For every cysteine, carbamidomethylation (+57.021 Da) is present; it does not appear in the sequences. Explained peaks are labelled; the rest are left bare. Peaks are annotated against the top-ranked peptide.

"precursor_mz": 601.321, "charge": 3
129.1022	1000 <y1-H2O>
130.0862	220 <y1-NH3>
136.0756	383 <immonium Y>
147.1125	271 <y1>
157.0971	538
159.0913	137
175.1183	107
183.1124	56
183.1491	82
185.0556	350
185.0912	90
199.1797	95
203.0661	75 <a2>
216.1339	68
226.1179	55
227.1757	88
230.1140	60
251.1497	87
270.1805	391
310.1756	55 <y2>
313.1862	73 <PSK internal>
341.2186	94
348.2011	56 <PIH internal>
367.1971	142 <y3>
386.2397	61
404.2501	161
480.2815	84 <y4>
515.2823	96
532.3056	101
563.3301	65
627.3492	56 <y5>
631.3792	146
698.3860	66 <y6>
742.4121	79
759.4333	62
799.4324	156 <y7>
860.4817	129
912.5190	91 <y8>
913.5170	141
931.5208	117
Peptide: DDPSKPIHLTAFLGYK (99%)
Theoretical neutral mass: 1800.9410 Da
Intensity explained: 44%
Bond coverage: 8 of 15
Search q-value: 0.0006

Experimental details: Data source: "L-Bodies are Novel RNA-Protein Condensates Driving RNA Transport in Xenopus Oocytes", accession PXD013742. Sampled organism(s): Xenopus laevis. Conditions of this sample: material: oocyte lysate, cross-linked, size-exclusion void-volume fractions; time: stage II oocyte. The sample was digested using trypsin. Data were collected on Q Exactive.